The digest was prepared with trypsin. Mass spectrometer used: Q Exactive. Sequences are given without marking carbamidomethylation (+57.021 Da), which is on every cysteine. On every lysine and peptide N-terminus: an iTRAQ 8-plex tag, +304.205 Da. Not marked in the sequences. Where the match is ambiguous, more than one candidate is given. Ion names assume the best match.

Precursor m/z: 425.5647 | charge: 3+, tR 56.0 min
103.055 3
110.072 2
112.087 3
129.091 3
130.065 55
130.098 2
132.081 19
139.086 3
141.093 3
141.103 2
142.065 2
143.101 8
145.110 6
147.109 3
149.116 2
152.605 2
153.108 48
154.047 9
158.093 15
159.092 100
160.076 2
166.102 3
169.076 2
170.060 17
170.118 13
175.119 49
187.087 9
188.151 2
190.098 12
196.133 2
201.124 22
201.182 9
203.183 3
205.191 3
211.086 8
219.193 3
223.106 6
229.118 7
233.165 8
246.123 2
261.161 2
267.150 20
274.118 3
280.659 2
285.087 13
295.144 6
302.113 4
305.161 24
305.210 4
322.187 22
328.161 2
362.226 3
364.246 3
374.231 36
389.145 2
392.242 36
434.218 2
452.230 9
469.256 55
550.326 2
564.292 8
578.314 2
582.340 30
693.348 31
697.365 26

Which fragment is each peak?
175.119 -> y1 +R; 322.187 -> y2 +F; 469.256 -> y3 +F; 582.340 -> y4 +I; 697.365 -> y5 +D; 392.242 -> b1 +S; 693.348 -> b3 +WD; 158.093 -> y1-NH3; 305.161 -> y2-NH3; 452.230 -> y3-NH3; 364.246 -> a1; 550.326 -> a2; 201.124 -> int DI-CO; 229.118 -> int DI; 233.165 -> int IF-CO; 261.161 -> int IF; 267.150 -> int FF-CO; 274.118 -> int WD-CO; 295.144 -> int FF; 302.113 -> int WD; 112.087 -> imm(R-NH3); 159.092 -> imm(W); 305.210 -> intact tag

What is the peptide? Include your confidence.
#1 SWDIFFR | confident

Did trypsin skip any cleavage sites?
No site was missed.

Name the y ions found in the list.
y1, y2, y3, y4 and y5.

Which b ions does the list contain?
b1 and b3.